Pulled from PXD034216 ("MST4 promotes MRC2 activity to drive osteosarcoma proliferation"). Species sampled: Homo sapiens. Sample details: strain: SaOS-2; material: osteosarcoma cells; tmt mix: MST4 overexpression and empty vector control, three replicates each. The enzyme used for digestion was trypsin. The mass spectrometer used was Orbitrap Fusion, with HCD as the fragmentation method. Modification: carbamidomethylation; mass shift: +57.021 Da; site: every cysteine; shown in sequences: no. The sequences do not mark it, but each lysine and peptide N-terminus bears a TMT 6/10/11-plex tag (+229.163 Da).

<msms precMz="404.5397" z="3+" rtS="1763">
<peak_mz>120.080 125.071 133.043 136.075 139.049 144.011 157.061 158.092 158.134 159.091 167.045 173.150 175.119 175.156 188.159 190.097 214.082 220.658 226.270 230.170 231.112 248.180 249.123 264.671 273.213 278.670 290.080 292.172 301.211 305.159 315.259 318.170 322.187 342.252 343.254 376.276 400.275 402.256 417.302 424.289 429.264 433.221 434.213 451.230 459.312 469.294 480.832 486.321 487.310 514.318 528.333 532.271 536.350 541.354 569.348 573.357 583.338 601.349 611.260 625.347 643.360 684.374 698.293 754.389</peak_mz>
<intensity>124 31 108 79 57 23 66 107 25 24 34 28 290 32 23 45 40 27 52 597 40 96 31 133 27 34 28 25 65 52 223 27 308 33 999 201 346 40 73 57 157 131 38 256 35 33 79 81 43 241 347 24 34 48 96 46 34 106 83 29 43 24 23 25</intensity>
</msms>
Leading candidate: LGNSCEFR (very strong, 99%)
Modifications: only the fixed ones | Molecular formula: C48[13C]4H83N14[15N]O16S | Theoretical neutral mass: 1210.5967 Da | Bonds covered: 7 of 7 | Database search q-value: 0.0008
Identified fragments:
120.080  immonium F
133.043  immonium C(cam)
158.092  y1-NH3+
175.119  y1+
230.170  cleaved tag
290.080  CE internal
305.159  y2-NH3+
315.259  a1+
322.187  y2+
343.254  b1+
400.275  b2+
433.221  y3-H2O+
451.230  y3+
486.321  a3+
514.318  b3+
573.357  a4+
583.338  b4-H2O+
601.349  b4+
611.260  y4+
698.293  y5+